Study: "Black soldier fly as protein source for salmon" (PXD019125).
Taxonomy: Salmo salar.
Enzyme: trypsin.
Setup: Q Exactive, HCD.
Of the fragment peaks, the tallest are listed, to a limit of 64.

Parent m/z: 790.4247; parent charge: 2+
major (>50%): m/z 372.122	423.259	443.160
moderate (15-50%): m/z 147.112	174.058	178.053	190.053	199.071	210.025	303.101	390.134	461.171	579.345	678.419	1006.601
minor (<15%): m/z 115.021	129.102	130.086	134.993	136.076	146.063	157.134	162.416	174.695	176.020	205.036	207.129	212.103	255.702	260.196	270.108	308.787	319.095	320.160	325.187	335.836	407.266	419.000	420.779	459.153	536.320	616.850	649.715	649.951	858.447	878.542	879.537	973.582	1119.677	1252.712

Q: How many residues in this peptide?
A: The peptide has 14 residues.

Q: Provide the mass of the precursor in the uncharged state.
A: 1578.835 Da, obtained as 2 × (m/z − 1.00728).

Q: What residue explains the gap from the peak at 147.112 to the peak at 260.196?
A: Measured gap 113.084 versus residue mass 113.084: a match to leucine or isoleucine (L/I).

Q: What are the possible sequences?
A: [Acetyl]-MESAIQTVVGVYLK, 0.99

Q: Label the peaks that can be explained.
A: 129.102 [y1-H2O], 130.086 [y1-NH3], 136.076 [imm Y], 146.063 [a1], 147.112 [y1], 174.058 [b1], 260.196 [y2], 303.101 [b2], 320.160 [int GVY], 372.122 [b3-H2O], 390.134 [b3], 423.259 [y3], 443.160 [b4-H2O], 461.171 [b4], 579.345 [y5], 678.419 [y6], 878.542 [y8], 1006.601 [y9], 1119.677 [y10]